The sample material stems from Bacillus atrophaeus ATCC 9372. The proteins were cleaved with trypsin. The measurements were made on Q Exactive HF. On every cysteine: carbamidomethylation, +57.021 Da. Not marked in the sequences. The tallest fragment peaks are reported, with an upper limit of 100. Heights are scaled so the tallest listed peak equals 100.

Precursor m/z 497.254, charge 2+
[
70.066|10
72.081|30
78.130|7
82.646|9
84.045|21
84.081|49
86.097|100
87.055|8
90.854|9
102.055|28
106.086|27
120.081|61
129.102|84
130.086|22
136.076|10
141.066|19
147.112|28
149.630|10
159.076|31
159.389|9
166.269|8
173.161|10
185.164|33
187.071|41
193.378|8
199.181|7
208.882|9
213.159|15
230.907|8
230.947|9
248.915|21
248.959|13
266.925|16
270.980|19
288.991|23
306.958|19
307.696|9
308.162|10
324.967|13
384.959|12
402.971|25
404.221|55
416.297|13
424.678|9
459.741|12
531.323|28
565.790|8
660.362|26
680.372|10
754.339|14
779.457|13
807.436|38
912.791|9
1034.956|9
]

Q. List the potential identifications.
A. GEFEDRLK (very high)

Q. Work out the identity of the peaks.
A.
84.045 imm. E-H2O
84.081 imm. K-NH3
86.097 imm. L/I
102.055 imm. E
120.081 imm. F
129.102 y1-H2O
130.086 y1-NH3
147.112 y1
159.076 a2
187.071 b2
404.221 y6^2
416.297 y3
459.741 y7-H2O^2
531.323 y4
660.362 y5
807.436 y6